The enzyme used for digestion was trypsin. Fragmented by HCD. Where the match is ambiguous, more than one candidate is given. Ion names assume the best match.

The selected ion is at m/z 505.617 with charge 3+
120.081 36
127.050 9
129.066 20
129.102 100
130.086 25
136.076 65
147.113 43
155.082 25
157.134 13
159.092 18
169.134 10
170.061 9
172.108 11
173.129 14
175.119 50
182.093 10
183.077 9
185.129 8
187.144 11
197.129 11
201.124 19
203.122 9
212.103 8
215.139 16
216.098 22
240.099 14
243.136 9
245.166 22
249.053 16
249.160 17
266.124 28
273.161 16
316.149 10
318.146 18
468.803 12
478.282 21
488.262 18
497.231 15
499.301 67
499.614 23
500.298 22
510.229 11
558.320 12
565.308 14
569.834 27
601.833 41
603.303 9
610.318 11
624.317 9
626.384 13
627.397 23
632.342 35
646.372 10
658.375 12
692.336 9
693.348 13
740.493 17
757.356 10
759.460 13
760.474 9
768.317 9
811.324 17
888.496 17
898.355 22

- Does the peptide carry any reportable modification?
  Yes, this peptide has oxidation on M7.

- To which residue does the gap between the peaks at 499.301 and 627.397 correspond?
  For a gap of 128.096, the match is lysine (K), with residue mass 128.095.

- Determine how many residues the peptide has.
  It has 13 residues.

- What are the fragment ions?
  175.119 y1+ +R; 499.301 y4+ +PVQ; 627.397 y5+ +K; 558.320 y9++; 601.833 y10++ +S; 658.375 y11++ +L; 569.834 y10-CH4SO++; 182.093 b2-H2O+; 183.077 b2-NH3+; 497.231 b5-H2O+; 610.318 b6-H2O+; 757.356 b7-H2O+; 172.108 a2+; 499.614 p-H2O+++; 316.149 internal LSD

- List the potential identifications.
  QALSDLM(+15.99)IKPVQR (prob. 99%)

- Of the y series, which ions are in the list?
  y1, y4, y5, y9, y10 and y11.

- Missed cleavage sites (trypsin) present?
  None.